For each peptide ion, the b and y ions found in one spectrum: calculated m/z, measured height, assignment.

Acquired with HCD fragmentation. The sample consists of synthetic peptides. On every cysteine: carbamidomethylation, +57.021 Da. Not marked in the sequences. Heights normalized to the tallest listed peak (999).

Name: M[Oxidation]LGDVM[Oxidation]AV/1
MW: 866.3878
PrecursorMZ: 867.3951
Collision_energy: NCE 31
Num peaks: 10
261.127 350 b2
318.148 240 b3
336.159 529 y3
433.175 999 b4
435.227 100 y4
532.244 360 b5
607.276 50 y6
679.279 180 b6
720.360 30 y7
750.316 90 b7

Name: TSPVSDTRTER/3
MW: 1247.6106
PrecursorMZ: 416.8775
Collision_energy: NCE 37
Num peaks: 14
175.119 350 y1
189.087 130 b2
281.159 20 y4^2
304.162 30 y2
331.683 999 y5^2
389.196 30 y6^2
405.209 90 y3
432.712 290 y7^2
473.235 30 b9^2
482.246 410 y8^2
530.773 380 y9^2
574.289 20 y10^2
662.358 30 y5
864.417 40 y7

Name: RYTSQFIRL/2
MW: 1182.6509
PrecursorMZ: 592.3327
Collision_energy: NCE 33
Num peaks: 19
132.102 70 y1
288.203 120 y2
318.659 40 b5^2
320.172 60 b2
392.193 70 b6^2
401.287 60 y3
421.219 80 b3
448.735 30 b7^2
508.251 100 b4
514.282 70 y8^2
526.785 999 b8^2
548.355 80 y4
636.310 849 b5
676.414 70 y5
763.446 190 y6
783.378 959 b6
864.494 430 y7
896.462 490 b7
1027.557 599 y8

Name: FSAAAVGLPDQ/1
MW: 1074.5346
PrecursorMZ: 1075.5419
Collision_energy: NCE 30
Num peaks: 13
147.076 90 y1
235.108 20 b2
262.103 90 y2
306.145 40 b3
359.156 999 y3
377.182 80 b4
448.219 120 b5
472.240 120 y4
547.287 140 b6
604.309 130 b7
628.330 80 y6
699.367 80 y7
717.393 80 b8

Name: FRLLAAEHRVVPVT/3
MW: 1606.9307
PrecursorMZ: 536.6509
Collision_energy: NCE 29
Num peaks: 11
120.066 220 y1
316.187 80 y3
547.815 70 b9^2
597.349 100 b10^2
601.382 20 b5
646.883 999 b11^2
672.419 20 b6
695.409 30 b12^2
730.938 260 y13^2
744.944 450 b13^2
801.462 30 b7

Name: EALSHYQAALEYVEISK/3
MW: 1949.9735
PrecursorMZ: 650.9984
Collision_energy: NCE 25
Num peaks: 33
147.113 70 y1
201.087 60 b2
234.145 170 y2
288.174 20 y5^2
314.171 50 b3
347.229 180 y3
369.705 130 y6^2
415.196 20 b7^2
434.227 20 y7^2
450.714 140 b8^2
476.271 230 y4
486.233 110 b9^2
490.769 150 y8^2
542.775 50 b10^2
575.340 400 y5
607.296 70 b11^2
688.828 20 b12^2
701.325 30 b6
738.403 939 y6
775.896 40 y13^2
819.412 110 y14^2
829.384 20 b7
867.446 999 y7
875.954 160 y15^2
900.421 90 b8
911.473 20 y16^2
971.458 230 b9
980.530 500 y8
1051.567 90 y9
1084.542 60 b10
1122.604 50 y10
1213.585 60 b11
1376.648 20 b12

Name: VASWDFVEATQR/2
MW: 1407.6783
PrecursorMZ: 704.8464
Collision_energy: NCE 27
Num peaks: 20
171.113 270 b2
175.119 70 y1
258.145 190 b3
303.178 80 y2
404.225 180 y3
444.224 30 b4
475.262 330 y4
559.251 80 b5
576.278 60 y9^2
604.305 749 y5
619.794 50 y10^2
655.312 20 y11^2
703.373 599 y6
706.320 60 b6
805.388 40 b7
850.442 599 y7
965.469 999 y8
1151.548 240 y9
1238.580 370 y10
1309.617 60 y11

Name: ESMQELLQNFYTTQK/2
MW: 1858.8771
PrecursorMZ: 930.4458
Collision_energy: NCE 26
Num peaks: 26
147.113 130 y1
217.082 50 b2
275.171 140 y2
348.122 50 b3
376.219 390 y3
476.181 210 b4
477.267 579 y4
605.224 320 b5
640.330 410 y5
718.308 360 b6
756.888 150 y12^2
787.398 270 y6
822.409 110 y13^2
831.392 270 b7
865.925 20 y14^2
901.441 719 y7
959.450 130 b8
1029.500 999 y8
1073.493 50 b9
1142.584 889 y9
1220.562 90 b10
1255.668 490 y10
1383.625 40 b11
1384.711 300 y11
1484.673 20 b12
1512.769 50 y12

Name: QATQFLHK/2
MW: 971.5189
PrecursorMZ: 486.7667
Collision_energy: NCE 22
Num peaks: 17
147.113 440 y1
200.103 400 b2
284.172 480 y2
301.151 120 b3
336.695 60 y5^2
387.219 320 y6^2
397.256 220 y3
413.714 160 b7^2
422.737 120 y7^2
429.209 20 b4
544.324 430 y4
576.278 30 b5
672.383 250 y5
689.362 30 b6
773.430 999 y6
826.421 220 b7
844.468 210 y7

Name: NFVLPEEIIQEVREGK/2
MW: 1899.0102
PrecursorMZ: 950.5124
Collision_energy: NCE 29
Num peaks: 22
204.134 10 y2
262.119 390 b2
361.187 839 b3
474.271 120 b4
489.278 60 y4
588.346 40 y5
713.880 490 y12^2
717.389 40 y6
770.422 250 y13^2
819.957 100 y14^2
829.409 10 b7
845.448 80 y7
893.491 20 y15^2
942.493 40 b8
958.532 80 y8
1071.616 60 y9
1200.658 40 y10
1329.701 30 y11
1411.747 10 b12
1426.754 999 y12
1539.838 180 y13
1638.906 40 y14

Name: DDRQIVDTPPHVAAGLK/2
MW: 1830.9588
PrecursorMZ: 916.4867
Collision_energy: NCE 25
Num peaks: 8
459.293 250 y5
786.892 500 b15^2
801.460 250 y15^2
842.400 999 b7
843.434 749 b16^2
858.973 749 y16^2
889.525 250 y9
990.573 749 y10

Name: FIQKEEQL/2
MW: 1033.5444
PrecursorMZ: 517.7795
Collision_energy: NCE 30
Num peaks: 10
132.102 380 y1
260.160 100 y2
261.160 470 b2
389.218 140 b3
452.232 100 b7^2
517.313 280 b4
646.341 569 y5
774.399 999 y6
775.398 599 b6
903.457 220 b7